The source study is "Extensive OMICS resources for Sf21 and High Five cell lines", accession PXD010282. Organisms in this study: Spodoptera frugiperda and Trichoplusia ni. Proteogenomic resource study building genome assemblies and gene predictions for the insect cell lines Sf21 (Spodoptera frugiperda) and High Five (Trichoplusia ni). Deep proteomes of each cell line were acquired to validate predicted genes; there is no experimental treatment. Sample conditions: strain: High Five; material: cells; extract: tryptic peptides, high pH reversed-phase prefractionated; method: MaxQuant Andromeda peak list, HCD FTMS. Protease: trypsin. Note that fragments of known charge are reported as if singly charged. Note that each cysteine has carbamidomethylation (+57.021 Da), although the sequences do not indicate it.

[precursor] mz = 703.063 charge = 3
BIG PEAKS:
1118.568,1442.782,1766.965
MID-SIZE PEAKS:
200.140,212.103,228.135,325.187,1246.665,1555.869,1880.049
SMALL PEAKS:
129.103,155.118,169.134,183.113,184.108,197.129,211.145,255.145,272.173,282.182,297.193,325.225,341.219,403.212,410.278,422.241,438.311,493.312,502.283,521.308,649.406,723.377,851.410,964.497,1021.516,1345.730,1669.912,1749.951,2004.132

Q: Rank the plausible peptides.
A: NIIPNLPVKPGLEGYVMPR
Confidence: 99%

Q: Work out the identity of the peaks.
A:
272.173,y2
403.212,y3
502.283,y4
851.410,y7
964.497,y8
1021.516,y9
1118.568,y10
1246.665,y11
1345.730,y12
1442.782,y13
1555.869,y14
1669.912,y15
1766.965,y16
1880.049,y17
228.135,b2
341.219,b3
255.145,y2-17
1749.951,y16-17
200.140,a2
169.134,int. PV-28
184.108,int. PN-28
197.129,int. PV
211.145,int. IP
212.103,int. PN
325.187,int. IPN
325.225,int. PVK
422.241,int. PNLP
438.311,int. LPVK
521.308,int. PNLPV
649.406,int. PNLPVK

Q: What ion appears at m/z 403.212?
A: The annotation at m/z 403.212 is y3, which stands for the last 3 residues (MPR), charge 1+.

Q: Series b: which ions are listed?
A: b2 and b3.